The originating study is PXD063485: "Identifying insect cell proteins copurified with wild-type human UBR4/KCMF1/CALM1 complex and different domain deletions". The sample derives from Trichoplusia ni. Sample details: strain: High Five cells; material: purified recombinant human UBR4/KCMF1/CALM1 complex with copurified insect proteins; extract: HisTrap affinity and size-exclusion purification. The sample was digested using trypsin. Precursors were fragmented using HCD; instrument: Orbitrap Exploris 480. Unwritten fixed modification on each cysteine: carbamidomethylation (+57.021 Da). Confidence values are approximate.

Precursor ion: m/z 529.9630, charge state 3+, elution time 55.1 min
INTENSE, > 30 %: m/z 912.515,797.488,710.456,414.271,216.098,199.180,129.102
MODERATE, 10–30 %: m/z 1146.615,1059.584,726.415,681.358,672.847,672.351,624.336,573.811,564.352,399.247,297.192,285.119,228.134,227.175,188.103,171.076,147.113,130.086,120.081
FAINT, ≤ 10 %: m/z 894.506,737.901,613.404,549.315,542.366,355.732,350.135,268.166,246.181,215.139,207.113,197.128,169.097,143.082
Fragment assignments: 147.113 (y1) | 246.181 (y2) | 414.271 (y4) | 542.366 (y5) | 613.404 (y6) | 710.456 (y7) | 355.732 (y7++) | 797.488 (y8) | 399.247 (y8++) | 912.515 (y9) | 1059.584 (y10) | 1146.615 (y11) | 573.811 (y11++) | 624.336 (y12++) | 681.358 (y13++) | 737.901 (y14++) | 227.175 (b2) | 129.102 (y1-H2O) | 130.086 (y1-NH3) | 894.506 (y9-H2O) | 672.351 (y13-H2O++) | 672.847 (y13-NH3++) | 199.180 (a2) | 169.097 (int(PA)) | 188.103 (int(NT-CO)) | 216.098 (int(NT)) | 228.134 (int(LN)) | 268.166 (int(PAV)) | 297.192 (int(PAK)) | 350.135 (int(SFD)) | 564.352 (int(PAKPAV)) | 120.081 (immonium F)
Match: ILNTSFDSPAKPAVK
Confidence: 99%
Molecular formula: C72H118N18O22 | Theoretical neutral mass: 1586.8668 Da | Mass error: +0.2 ppm | Explained intensity: 91% | Cleavages seen: 13 of 14 | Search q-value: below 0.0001 | Protein: Centrosome-associated zinc finger protein CP190 (LOC113503303, A0A7E5WJU0) | Protein positions: 679-693